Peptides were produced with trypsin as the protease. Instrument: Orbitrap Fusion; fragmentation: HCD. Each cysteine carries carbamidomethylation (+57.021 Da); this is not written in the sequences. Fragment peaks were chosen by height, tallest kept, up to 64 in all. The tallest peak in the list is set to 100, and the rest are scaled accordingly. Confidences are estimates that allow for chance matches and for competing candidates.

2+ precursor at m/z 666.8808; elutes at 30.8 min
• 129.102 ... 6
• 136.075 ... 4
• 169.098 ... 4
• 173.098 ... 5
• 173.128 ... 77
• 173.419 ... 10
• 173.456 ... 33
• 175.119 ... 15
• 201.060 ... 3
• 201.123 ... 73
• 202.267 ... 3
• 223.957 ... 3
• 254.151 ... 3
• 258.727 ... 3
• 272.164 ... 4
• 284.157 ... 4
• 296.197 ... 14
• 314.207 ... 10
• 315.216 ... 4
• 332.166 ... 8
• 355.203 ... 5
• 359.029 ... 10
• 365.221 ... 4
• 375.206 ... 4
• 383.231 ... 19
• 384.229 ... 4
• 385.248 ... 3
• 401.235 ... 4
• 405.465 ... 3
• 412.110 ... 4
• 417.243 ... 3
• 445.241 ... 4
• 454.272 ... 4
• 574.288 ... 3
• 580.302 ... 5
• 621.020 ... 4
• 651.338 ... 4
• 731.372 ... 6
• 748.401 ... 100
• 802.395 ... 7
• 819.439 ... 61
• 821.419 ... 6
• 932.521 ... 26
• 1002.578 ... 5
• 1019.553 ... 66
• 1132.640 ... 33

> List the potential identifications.
TVISLAPAYIER
Assignment confidence: high
Other candidates: nothing close

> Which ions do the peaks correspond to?
imm(Y) at 136.075 | internal-AP at 169.098 | a2 at 173.128 | y1 at 175.119 | b2 at 201.123 | b3-H2O at 296.197 | b3 at 314.207 | b4-H2O at 383.231 | b4 at 401.235 | y3 at 417.243 | internal-PAYIE at 574.288 | y4 at 580.302 | y5 at 651.338 | y6-NH3 at 731.372 | y6 at 748.401 | y7-NH3 at 802.395 | y7 at 819.439 | y8 at 932.521 | y9 at 1019.553 | y10 at 1132.640